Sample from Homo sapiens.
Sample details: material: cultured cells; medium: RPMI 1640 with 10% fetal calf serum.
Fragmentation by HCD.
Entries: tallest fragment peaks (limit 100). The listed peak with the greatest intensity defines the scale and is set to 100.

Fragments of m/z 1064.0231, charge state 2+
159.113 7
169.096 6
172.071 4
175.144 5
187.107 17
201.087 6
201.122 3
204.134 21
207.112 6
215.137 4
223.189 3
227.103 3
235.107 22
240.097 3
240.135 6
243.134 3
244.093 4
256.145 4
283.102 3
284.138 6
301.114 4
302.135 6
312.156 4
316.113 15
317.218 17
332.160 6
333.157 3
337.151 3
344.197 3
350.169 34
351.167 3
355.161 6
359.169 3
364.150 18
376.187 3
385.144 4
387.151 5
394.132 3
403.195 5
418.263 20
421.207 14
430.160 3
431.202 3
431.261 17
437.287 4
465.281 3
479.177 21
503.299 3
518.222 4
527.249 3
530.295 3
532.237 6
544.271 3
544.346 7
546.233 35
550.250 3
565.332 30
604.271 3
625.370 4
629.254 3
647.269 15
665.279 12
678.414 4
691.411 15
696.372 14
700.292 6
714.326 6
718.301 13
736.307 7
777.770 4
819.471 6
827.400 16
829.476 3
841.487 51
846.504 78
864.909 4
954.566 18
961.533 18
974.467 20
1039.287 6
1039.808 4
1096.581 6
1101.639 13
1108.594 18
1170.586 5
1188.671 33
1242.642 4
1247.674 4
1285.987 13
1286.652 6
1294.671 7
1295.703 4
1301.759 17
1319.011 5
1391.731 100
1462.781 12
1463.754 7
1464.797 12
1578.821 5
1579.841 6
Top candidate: SVYAEDAPWFDPAIFTIGK
Confidence in the match: 99%
Molecular formula: C102H143N21O29
Mass error: -2.1 ppm
Share of listed intensity explained: 60%
Cleavages seen: 15 of 18
Species: Homo sapiens
Precursor neutral mass: 2126.032 Da
What each peak is:
y2 204.134
y3 317.218
y4 418.263
y5 565.332
y6 678.414
y8 846.504
y9 961.533
y10 1108.594
y11 1294.671
y12 1391.731
y12^2 696.372
y13 1462.781
b2 187.107
b3 350.169
b4 421.207
b5 550.250
b6 665.279
b7 736.307
y8-NH3 829.476
b2-H2O 169.096
b3-H2O 332.160
b4-H2O 403.195
b5-H2O 532.237
b6-H2O 647.269
b7-H2O 718.301
a2 159.113
internal AE 201.087
internal YA-CO 207.112
internal TI 215.137
internal YA 235.107
internal PW-CO 256.145
internal PW 284.138
internal AED 316.113
internal YAE 364.150
internal AEDA 387.151
internal YAED 479.177
internal PAIFT 530.295
internal PWFD 546.233
internal PWFDPA 714.326